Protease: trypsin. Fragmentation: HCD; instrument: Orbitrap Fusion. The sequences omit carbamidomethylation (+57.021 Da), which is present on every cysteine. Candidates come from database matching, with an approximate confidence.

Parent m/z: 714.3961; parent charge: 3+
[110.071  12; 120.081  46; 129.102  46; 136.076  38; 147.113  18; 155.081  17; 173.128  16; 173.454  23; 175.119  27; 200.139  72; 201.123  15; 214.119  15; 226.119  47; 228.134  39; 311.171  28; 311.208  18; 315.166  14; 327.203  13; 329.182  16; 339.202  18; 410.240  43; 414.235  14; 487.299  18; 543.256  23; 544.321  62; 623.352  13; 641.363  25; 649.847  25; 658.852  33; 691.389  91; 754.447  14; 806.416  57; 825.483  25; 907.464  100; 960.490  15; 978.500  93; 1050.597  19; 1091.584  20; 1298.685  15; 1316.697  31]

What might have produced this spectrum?
NITVNVIAPGAIATDFGGGVVR (99%)

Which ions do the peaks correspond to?
Imm-F 120.08
int PG 155.08
int TV-CO 173.13
y1 175.12
a2 200.14
int TV 201.12
int VN 214.12
int APG 226.12
b2 228.13
b3-H2O 311.17
int TVN 315.17
int NVI 327.20
b3 329.18
int IAPG 339.20
b4-H2O 410.24
int TVNV 414.24
y5 487.30
y6 544.32
b6-H2O 623.35
b6 641.36
y14-H2O^2 649.85
y14^2 658.85
y7 691.39
b7 754.45
y8 806.42
b8 825.48
y9 907.46
y10-H2O 960.49
y10 978.50
b11 1050.60
y11 1091.58
y14-H2O 1298.69
y14 1316.70

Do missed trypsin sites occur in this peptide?
Missed cleavages: none.

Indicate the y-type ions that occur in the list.
y1, y5, y6, y7, y8, y9, y10, y11 and y14.